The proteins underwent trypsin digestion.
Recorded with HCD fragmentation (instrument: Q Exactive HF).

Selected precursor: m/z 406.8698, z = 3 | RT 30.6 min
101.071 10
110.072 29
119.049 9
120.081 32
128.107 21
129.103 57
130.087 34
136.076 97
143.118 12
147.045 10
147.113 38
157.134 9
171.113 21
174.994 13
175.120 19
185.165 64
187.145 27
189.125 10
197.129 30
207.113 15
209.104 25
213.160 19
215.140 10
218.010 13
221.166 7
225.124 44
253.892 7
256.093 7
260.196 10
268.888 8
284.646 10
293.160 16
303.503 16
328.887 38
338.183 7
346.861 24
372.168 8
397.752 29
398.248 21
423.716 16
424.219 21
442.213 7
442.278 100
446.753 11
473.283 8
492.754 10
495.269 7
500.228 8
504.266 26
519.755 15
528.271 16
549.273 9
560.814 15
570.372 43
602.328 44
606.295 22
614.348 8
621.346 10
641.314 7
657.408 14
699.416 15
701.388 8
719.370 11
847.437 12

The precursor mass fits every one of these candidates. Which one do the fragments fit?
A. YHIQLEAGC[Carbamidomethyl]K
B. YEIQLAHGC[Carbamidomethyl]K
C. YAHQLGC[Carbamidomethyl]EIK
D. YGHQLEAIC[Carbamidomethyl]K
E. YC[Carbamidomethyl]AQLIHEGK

Choice C, YAHQLGC[Carbamidomethyl]EIK. Tally of matched b and y ions: 2 for A, 2 for B, 11 for C, 2 for D and 2 for E.

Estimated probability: 99%
Marked peaks: imm Y (136.076), y1-H2O (129.103), y1 (147.113), y1-NH3 (130.087), imm H (110.072), y5 (606.295), y7(2+) (424.219), y9(2+) (528.271), a2 (207.113), y9-NH3(2+) (519.755), y7 (847.437), y6 (719.370), y8(2+) (492.754), imm Q (101.071), y2 (260.196), y4 (549.273), b4 (500.228), b3 (372.168)